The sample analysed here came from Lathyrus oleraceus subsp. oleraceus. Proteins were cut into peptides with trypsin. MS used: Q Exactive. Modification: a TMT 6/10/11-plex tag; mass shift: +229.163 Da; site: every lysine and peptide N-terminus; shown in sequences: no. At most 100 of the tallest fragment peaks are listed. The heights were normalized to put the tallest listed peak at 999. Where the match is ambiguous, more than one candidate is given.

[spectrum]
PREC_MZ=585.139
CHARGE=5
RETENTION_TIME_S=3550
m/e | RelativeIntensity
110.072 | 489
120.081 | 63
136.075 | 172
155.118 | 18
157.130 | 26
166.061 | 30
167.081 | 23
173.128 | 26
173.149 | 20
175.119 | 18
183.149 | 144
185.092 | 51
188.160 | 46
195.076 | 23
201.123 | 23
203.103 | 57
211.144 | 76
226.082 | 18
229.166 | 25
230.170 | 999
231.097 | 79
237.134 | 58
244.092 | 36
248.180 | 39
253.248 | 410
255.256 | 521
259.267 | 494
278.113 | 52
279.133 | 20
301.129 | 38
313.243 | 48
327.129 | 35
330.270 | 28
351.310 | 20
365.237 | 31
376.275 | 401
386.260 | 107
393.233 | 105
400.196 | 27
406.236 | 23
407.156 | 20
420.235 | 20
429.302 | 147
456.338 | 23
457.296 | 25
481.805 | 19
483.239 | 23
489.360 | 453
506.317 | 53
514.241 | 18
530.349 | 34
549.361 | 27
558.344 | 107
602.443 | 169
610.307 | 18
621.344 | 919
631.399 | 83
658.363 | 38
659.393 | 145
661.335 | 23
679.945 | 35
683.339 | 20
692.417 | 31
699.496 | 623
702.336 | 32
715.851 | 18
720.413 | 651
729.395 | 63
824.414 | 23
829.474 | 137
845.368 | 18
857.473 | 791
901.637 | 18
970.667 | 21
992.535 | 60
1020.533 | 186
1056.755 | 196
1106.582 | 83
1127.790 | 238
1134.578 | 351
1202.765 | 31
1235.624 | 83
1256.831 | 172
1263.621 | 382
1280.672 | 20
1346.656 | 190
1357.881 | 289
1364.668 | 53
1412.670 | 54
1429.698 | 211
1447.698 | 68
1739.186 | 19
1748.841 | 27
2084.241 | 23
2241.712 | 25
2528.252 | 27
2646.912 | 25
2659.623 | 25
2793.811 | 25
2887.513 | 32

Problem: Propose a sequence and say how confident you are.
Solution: YIDVHYNETTVTEAKPLLK
Confidence: 99%
Competing matches: none close

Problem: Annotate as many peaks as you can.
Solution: {"110.072": "immonium H", "136.075": "immonium Y", "173.128": "int. TV-CO", "183.149": "int. PL-CO", "185.092": "int. TT-H2O", "201.123": "int. TV", "203.103": "int. TT", "211.144": "int. PL", "226.082": "int. NE-H2O", "230.170": "cleaved tag", "231.097": "int. ET", "237.134": "int. VH", "244.092": "int. NE", "278.113": "int. YN", "301.129": "int. HY", "365.237": "a1", "376.275": "y1", "393.233": "b1", "400.196": "int. VHY", "407.156": "int. YNE", "420.235": "b5-H2O++", "429.302": "int. AK", "489.360": "y2", "506.317": "b2", "514.241": "int. VHYN", "558.344": "int. EAK", "602.443": "y3", "621.344": "b3", "659.393": "int. TEAK", "692.417": "a4", "699.496": "y4", "720.413": "b4", "824.414": "b12-H2O++", "829.474": "a5", "857.473": "b5", "992.535": "a6", "1020.533": "b6", "1056.755": "y5", "1106.582": "a7", "1127.790": "y6", "1134.578": "b7", "1235.624": "a8", "1256.831": "y7", "1263.621": "b8", "1346.656": "b9-H2O", "1357.881": "y8", "1364.668": "b9", "1447.698": "b10-H2O"}

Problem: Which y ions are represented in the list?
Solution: y1, y2, y3, y4, y5, y6, y7 and y8.

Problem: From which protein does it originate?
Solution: Granule-bound starch synthase 1, chloroplastic/amyloplastic (Q43092, Pisum sativum), residues 361 to 379 (shared; other genes: 2).

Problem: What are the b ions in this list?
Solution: b1, b2, b3, b4, b5, b6, b7, b8 and b9.

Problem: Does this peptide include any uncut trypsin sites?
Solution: Zero.